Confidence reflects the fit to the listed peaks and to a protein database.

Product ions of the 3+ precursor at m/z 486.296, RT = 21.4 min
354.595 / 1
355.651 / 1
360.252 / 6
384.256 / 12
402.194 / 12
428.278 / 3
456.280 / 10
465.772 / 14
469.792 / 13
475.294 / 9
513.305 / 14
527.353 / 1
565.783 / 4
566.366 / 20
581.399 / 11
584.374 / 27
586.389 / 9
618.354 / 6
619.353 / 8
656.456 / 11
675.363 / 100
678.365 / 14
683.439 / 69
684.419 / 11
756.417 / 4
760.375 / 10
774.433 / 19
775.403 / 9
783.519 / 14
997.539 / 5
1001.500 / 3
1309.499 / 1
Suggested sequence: KVVTVGVVGGSDLVK
Confidence: 0.90
Share of listed intensity explained: 59%; Measured neutral mass: 1455.866 Da; Stretches of unproven order: K1-V5, G9-K15
Annotation: 675.363 -> y7; 683.439 -> b7; 584.374 -> b6; 566.366 -> b6-H2O; 774.433 -> y8; 465.772 -> y10 2+; 456.280 -> y4-H2O; 756.417 -> y8-H2O; 527.353 -> b5

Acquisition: Species of origin: Nicotiana benthamiana. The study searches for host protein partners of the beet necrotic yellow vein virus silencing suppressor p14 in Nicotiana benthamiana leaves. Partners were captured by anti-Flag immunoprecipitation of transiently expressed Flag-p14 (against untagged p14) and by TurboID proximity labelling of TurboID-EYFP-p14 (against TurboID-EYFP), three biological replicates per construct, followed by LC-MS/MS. Agroinfiltrated leaves; biotin 200 µM for 6 h; RIPA lysis, desalting, streptavidin bead enrichment, on-bead trypsin digestion; nanoElute 2 with timsTOF Pro 2, DDA. Anti-Flag immunoprecipitation runs on Q Exactive Plus. Protein cleavage by trypsin.